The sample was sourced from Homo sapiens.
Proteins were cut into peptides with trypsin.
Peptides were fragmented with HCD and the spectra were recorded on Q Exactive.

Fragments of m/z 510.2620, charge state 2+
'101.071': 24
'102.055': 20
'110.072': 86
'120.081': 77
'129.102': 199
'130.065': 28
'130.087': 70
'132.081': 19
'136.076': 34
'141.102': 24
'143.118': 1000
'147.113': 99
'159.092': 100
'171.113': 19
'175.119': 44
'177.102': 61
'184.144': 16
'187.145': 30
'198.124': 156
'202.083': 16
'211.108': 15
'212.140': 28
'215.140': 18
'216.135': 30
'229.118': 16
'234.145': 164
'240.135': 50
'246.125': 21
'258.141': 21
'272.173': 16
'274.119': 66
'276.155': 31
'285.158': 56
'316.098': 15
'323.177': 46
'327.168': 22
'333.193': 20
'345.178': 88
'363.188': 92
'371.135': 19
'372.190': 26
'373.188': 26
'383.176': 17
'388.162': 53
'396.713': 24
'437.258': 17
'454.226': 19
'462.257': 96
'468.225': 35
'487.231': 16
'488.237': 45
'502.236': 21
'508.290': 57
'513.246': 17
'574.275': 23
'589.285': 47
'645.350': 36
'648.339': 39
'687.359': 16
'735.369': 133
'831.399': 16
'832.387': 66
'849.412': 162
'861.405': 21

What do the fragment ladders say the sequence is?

A neutral mass of 1018.509 Da follows from the precursor at m/z 510.2620 with charge 2+.

y series, reading in from the C-terminus, initial value water plus a proton (19.018):
y1 147.113: +128.095 = K
y2 234.145: +87.032 = S
y3 363.188: +129.043 = E
y4 462.257: +99.069 = V
y5 648.339: +186.082 = W
y6 735.369: +87.030 = S
y7 849.412: +114.043 = N
Last y ion to MH+: 170.10 = L/I with the terminal +57.02

b-ion ladder, read starting at the N-terminus, from a single proton (1.007):
b1 171.113: +170.106 = L/I with the terminal +57.02
b2 285.158: +114.045 = N
b3 372.190: +87.032 = S

With a calculated mass of 1018.508 Da, (cam)-INSWVESK is the matched peptide. The mass differences alone cannot distinguish L from I.

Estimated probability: 85%
Fragment annotation: imm. E 102.055; y1-18 129.102; y1-17 130.087; a1 143.118; y1 147.113; imm. W 159.092; b1 171.113; int. NS 202.083; int. VE-18 211.108; y2-18 216.135; int. VE 229.118; y2 234.145; int. SW-28 246.125; int. SW 274.119; b2 285.158; y3-18 345.178; y3 363.188; b3 372.190; int. SWV 373.188; int. NSW 388.162; y4 462.257; int. NSWV 487.231; y5 648.339; y6 735.369; y7-18 831.399; y7-17 832.387; y7 849.412